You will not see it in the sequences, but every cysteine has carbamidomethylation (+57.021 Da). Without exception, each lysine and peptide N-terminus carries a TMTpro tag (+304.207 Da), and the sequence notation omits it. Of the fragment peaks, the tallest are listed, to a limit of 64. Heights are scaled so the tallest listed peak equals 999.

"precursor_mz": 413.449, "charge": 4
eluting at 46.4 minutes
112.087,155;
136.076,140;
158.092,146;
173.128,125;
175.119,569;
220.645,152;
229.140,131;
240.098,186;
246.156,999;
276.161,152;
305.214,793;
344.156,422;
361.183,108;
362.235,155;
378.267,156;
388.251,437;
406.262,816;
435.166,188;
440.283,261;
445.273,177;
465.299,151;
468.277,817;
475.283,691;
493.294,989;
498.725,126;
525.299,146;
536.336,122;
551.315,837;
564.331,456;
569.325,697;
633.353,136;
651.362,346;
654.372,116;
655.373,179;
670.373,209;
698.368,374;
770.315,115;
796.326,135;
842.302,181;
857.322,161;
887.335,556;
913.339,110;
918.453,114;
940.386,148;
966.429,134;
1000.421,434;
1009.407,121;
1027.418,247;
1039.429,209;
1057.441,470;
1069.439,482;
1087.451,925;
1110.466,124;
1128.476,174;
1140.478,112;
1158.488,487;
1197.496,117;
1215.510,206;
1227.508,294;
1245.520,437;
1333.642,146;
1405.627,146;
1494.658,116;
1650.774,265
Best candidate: TSASIGSLCADAR with a calcium ion in place of two protons (+37.947 Da) (unlocalised), probable, 90%
Observed mass: 1649.767 Da
Fragment ions:
112.087 immonium R-NH3
158.092 y_1-NH3
175.119 y_1
246.156 y_2
305.214 cleaved tag
378.267 a_1
406.262 b_1
435.166 y_8-H2O²⁺
465.299 a_2
475.283 b_2-H2O
493.294 b_2
536.336 a_3
564.331 b_3
633.353 b_4-H2O
651.362 b_4
887.335 y_8
1000.421 y_9
1069.439 y_10-H2O
1087.451 y_10
1140.478 y_11-H2O
1158.488 y_11
1227.508 y_12-H2O
1245.520 y_12
1405.627 b_11
1650.774 p

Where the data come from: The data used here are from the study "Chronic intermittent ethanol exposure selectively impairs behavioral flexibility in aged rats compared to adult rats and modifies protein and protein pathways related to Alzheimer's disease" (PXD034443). Organism of origin: Rattus norvegicus. Sample conditions: material: hippocampus; time: aged (70 weeks old at start); tmt mix: ethanol gavage and water gavage rats; fraction: 22. Protein cleavage by trypsin. These spectra were measured on Q Exactive HF.